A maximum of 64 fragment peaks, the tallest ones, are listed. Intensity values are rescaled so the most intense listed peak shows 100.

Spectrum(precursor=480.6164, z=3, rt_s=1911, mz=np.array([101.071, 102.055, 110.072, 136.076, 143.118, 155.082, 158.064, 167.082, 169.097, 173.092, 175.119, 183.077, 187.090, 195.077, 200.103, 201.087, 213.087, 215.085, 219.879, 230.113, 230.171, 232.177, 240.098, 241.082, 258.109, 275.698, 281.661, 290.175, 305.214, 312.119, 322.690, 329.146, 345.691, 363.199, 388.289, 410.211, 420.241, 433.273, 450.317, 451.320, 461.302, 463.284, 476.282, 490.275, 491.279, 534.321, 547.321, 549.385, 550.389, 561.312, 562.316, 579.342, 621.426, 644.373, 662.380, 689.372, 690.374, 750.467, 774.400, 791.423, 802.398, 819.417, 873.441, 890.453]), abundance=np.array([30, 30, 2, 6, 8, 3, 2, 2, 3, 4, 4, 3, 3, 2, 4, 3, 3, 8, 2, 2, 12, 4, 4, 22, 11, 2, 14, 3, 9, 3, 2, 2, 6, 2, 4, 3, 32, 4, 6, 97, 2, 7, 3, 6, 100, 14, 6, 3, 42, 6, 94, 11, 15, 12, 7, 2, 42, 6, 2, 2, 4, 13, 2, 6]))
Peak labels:
451.32,y1 +K[TMTpro]
550.39,y2 +V
275.70,y2^2
621.43,y3 +A
750.47,y4 +E
420.24,b1 +[TMTpro]-D
491.28,b2 +A
562.32,b3 +A
690.37,b4 +Q
819.42,b5 +E
890.45,b6 +A
802.40,b5-NH3
463.28,a2
534.32,a3
662.38,a4
791.42,a5
173.09,internal EA-CO
183.08,internal EA-H2O
200.10,internal AQ
201.09,internal EA
230.11,internal QE-CO
240.10,internal QE-H2O
258.11,internal QE
329.15,internal AQE
101.07,immonium Q
102.06,immonium E
305.21,intact tag
Call: [TMTpro]-DAAQEAVK[TMTpro]
Estimated probability: 0.99
Modified residues: a TMTpro tag on the N-terminus and a TMTpro tag on K8 | Error: -0.2 ppm | Cleavages seen: 7 of 7 | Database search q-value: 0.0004 | Precursor neutral mass: 1438.827 Da | Order not shown by the fragments: none

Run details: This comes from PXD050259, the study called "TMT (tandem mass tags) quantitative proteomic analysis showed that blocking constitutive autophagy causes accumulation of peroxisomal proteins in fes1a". The sample derives from Arabidopsis thaliana. Recorded for this sample: material: seedlings; medium: MS solid medium. Peptides were produced with trypsin as the protease. Run on Q Exactive HF, fragmented with HCD.